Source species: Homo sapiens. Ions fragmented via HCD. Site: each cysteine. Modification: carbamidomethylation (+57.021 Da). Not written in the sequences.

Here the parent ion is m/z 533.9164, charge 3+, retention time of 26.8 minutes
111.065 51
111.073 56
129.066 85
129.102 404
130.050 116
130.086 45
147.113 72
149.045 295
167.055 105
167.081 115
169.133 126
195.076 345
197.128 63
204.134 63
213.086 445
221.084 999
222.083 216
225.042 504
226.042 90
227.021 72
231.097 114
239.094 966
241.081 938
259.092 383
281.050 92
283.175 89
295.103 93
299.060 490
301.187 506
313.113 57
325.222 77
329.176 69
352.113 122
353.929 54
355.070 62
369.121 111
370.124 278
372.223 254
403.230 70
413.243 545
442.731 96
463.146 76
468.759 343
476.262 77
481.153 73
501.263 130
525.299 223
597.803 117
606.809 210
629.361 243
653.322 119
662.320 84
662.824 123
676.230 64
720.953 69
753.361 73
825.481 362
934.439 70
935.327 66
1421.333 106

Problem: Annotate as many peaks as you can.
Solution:
129.102  y1-H2O
130.086  y1-NH3
147.113  y1
204.134  y2
231.097  a2
241.081  b2-H2O
259.092  b2
283.175  y3-H2O
301.187  y3
325.222  PVK internal
370.124  b3-H2O
372.223  y4
413.243  y8++
468.759  y9-H2O++
501.263  y5
525.299  PVKEA internal
597.803  y11-H2O++
606.809  y11++
629.361  y6
662.320  y12-H2O++
662.824  y12-H2O++ 13C
825.481  y8

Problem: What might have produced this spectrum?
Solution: EEEEEEPVKEAPGK
Match probability: 99%
Could also be: none